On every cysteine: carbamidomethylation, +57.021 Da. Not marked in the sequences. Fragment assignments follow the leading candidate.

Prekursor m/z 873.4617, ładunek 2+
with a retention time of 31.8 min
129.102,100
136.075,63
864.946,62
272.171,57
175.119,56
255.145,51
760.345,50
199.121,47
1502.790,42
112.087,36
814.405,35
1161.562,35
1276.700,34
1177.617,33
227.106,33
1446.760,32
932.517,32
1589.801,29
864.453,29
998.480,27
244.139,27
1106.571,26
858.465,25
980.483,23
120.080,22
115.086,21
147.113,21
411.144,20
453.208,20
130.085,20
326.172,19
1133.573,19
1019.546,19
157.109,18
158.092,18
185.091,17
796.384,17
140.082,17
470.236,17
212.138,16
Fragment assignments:
immonium Y 136.075
precursor-NH3++ 864.946
y2 272.171
y1 175.119
y2-NH3 255.145
y14 1502.790
immonium R-NH3 112.087
b8 814.405
b11 1161.562
y12 1276.700
y11 1177.617
y8 932.517
y15 1589.801
precursor-H2O++ 864.453
b10 998.480
b2 244.139
y10 1106.571
b10-H2O 980.483
b4-NH3 453.208
int(PEV) 326.172
y9 1019.546
y1-H2O 157.109
y1-NH3 158.092
int(SP) 185.091
b8-H2O 796.384
b4 470.236
Matches:
#1 RSPEVASSPSYLTVPR | confident
Modifications: none | Calculated monoisotopic mass: 1744.9108 Da | Cleavages seen: 11 of 15 | Order not shown by the fragments: P3-E4, P9-S10, L12-V14

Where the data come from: Experimental condition: run type: standard. How were the ions fragmented? By HCD. These are synthetic peptides, not a digest.